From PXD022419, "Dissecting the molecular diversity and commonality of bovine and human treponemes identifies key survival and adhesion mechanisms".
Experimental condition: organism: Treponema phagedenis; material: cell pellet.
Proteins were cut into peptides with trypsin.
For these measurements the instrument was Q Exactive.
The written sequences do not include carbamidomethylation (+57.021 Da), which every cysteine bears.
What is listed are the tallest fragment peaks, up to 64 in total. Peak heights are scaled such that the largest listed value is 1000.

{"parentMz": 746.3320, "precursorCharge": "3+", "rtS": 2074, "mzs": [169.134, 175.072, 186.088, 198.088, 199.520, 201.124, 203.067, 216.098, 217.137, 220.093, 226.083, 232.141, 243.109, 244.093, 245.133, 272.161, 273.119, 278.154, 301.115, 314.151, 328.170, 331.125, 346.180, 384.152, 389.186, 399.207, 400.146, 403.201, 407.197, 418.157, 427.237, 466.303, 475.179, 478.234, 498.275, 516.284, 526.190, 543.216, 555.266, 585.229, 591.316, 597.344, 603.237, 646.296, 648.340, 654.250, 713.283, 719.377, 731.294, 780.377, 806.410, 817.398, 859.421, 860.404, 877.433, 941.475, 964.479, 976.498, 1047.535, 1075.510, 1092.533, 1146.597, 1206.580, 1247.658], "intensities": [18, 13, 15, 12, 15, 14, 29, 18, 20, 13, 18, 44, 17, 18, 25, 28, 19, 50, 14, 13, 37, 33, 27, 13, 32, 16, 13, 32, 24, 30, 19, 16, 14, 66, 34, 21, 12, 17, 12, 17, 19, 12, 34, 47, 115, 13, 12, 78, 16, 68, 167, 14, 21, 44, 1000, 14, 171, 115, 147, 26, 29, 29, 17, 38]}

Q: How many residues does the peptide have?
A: The peptide is 22 residues long.

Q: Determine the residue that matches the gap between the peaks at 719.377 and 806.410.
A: The difference is 87.033, which corresponds to serine (S), residue mass 87.032.

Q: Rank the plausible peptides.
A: SDQSGQQGDQNQSASAGLAEMK
Assignment confidence: secure
Competing matches: none found

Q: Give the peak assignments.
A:
175.07  a2
186.09  internal GQ
198.09  internal QS-H2O
203.07  b2
216.10  internal QS
243.11  internal QN
244.09  internal DQ
273.12  internal QSG
278.15  y2
301.12  internal QGD
331.13  b3
389.19  y3-H2O
400.15  b4-H2O
407.20  y3
418.16  b4
475.18  b5
478.23  y4
585.23  b6-H2O
591.32  y5
603.24  b6
648.34  y6
713.28  b7-H2O
719.38  y7
731.29  b7
806.41  y8
964.48  y10
1075.51  y11-NH3
1092.53  y11
1206.58  y12
Probably co-isolated: LMTVAVPPQHADGR [z=2] - y2 232.14, b2 245.13, b3 346.18, b5 516.28, y5 555.27, y7 780.38, y8 877.43, y9 976.50, y10 1047.54, y11 1146.60, y12 1247.66